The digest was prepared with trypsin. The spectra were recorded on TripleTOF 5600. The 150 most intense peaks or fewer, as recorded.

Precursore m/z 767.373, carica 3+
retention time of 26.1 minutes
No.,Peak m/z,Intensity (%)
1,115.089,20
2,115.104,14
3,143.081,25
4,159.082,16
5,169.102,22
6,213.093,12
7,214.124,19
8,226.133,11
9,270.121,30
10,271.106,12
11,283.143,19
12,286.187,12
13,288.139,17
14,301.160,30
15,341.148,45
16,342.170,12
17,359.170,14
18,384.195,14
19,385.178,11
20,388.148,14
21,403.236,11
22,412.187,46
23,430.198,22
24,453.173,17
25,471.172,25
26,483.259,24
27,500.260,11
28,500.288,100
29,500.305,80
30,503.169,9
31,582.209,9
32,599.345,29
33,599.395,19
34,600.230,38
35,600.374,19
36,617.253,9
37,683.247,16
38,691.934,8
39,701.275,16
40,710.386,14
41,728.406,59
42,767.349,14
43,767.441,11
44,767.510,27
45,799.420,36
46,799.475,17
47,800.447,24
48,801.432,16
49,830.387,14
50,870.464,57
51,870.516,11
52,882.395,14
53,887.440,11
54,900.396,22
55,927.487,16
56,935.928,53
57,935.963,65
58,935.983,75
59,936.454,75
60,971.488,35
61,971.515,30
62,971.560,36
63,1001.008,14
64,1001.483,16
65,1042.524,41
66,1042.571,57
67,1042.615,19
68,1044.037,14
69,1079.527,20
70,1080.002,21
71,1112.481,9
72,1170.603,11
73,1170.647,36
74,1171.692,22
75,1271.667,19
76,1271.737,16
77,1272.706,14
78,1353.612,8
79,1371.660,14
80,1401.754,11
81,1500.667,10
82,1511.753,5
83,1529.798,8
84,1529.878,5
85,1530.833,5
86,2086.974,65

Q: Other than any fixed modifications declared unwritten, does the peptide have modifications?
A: No modifications to list.

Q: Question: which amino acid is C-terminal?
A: Arginine, R.

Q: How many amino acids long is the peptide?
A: 22 residues.

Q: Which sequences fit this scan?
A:
1. AAASEPDEEETKATAAEVPVER: 99%

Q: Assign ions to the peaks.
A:
- 500.288: y4+
- 936.454: y17++ isotope
- 2086.974: y19+
- 935.963: y17++
- 728.406: y6+
- 870.464: y8+
- 1042.571: y10+
- 412.187: b5-H2O+
- 600.230: PDEEE internal
- 799.420: y7+
- 1170.647: y11+
- 971.515: y9+
- 301.160: b4+
- 599.345: y5+
- 143.081: b2+
- 471.172: EPDE internal
- 483.259: y4-NH3+
- 900.396: b9+
- 430.198: b5+
- 115.089: a2+
- 1079.527: y20++
- 214.124: b3+
- 283.143: b4-H2O+
- 1271.667: y12+
- 159.082: AS internal
- 701.275: PDEEET internal
- 927.487: y17-NH3++
- 710.386: y6-H2O+
- 1044.037: y19++
- 213.093: PD internal
- 385.178: ASEP internal
- 403.236: y3+
- 887.440: y16++
- 503.169: DEEE internal
- 1112.481: b11-H2O+
- 1529.798: y14+
- 1511.753: y14-H2O+

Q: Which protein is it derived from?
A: Uncharacterized protein (Zm00014a_009141, A0A3L6FH27, Zea mays), residues 79 to 100 (not unique: other genes encoding it, 3).

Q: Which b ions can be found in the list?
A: b2, b3, b4, b5 and b9.

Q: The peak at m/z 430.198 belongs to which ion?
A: That peak, m/z 430.198, is b5+: the first 5 residues (AAASE), charge 1+.